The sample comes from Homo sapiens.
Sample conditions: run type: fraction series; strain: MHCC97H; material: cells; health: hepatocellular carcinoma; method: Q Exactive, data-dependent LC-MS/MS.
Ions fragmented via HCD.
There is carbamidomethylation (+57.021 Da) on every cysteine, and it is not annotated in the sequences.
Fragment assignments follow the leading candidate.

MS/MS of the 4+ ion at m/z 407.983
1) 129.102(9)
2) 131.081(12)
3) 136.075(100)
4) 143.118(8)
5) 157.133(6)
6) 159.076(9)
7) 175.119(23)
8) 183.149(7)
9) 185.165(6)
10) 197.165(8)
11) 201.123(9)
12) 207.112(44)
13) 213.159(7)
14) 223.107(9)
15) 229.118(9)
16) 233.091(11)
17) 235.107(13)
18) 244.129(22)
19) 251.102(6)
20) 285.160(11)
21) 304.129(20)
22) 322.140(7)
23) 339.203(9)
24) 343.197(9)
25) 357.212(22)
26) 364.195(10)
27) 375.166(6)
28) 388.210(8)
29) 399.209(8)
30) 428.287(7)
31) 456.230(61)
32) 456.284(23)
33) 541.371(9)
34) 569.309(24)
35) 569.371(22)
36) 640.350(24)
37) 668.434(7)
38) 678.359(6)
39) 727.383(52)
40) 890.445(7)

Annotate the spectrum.
175.119: y1 +R, 399.209: y3 +SH, 456.230: y4 +G, 569.309: y5 +L, 285.160: y5++, 640.350: y6 +A, 727.383: y7 +S, 364.195: y7++, 890.445: y8 +Y, 244.129: b2 +KD, 357.212: b3 +I, 456.284: b4 +V, 668.434: b6 +LV, 339.203: b3-H2O, 428.287: a4, 131.081: SA-CO internal, 159.076: SA internal, 185.165: IV-CO internal, 201.123: DI-CO internal, 207.112: AY-CO internal, 213.159: IV internal, 223.107: YS-CO internal, 229.118: DI internal, 233.091: YS-H2O internal, 235.107: AY internal, 251.102: YS internal, 304.129: AYS-H2O internal, 322.140: AYS internal, 136.075: imm Y

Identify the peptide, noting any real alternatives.
KDIVLVAYSALGSHR, secure

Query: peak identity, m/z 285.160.
You are looking at y5++ at m/z 285.160, which corresponds to the last 5 residues (LGSHR), charge 2+.

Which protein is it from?
Aldo-keto reductase family 1 member C1 (AKR1C1, Q04828), residues 209 to 223; the same sequence is also encoded elsewhere (other genes: 1).

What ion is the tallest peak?
m/z 136.075 is assigned as imm Y, that is, the immonium ion of tyrosine.